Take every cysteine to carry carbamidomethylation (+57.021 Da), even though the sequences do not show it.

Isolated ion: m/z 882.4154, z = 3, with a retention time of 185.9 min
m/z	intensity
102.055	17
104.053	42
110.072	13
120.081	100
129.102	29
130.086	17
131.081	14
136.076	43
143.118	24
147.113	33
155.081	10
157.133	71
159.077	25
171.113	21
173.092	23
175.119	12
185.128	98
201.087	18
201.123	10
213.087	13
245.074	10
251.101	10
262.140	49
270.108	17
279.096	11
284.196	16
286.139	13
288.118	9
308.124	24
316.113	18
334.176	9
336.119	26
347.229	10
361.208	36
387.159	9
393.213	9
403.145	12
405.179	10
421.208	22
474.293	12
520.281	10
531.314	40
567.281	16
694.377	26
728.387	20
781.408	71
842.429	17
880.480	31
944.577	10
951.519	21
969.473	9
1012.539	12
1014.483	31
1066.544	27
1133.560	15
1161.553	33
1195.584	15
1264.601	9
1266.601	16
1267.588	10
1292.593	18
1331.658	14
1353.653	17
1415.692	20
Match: IAVDTERDNFMSAEDAVSYGLVDK
Probability: 0.99
Close rivals: n/a
Modifications: none; Elemental formula: C113H177N29O42S; Theoretical neutral mass: 2644.2327 Da; Share of listed intensity explained: 80%; Backbone bonds with an ion: 17 of 23; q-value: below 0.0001; Precursor neutral mass: 2644.224 Da
Fragment assignments: y1 147.11, y2 262.14, y3 361.21, y4 474.29, y5 531.31, y6 694.38, y7 781.41, y8 880.48, y9 951.52, y10 1066.54, y11 1195.58, y13 1353.65, b2 185.13, b3 284.20, b7(2+) 393.21, b9 1014.48, b10 1161.55, b11 1292.59, y1-H2O 129.10, y1-NH3 130.09, a2 157.13, a10 1133.56, a11 1264.60, internal SA-CO 131.08, internal AV-CO 143.12, internal SA 159.08, internal AV 171.11, internal AE-CO 173.09, internal AE 201.09, internal SY 251.10, internal SAE-H2O 270.11, internal AVD 286.14, internal SAE 288.12, internal SYG 308.12, internal AED 316.11, internal YGL 334.18, internal SAED 403.15, internal AVSY 421.21, Imm-E 102.06, Imm-M 104.05, Imm-F 120.08, Imm-Y 136.08

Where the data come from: Origin (species): Bordetella bronchiseptica. Recorded for this sample: material: cells; medium: Stainer-Scholte medium. Proteins were subjected to digestion with trypsin. MS used: Q Exactive.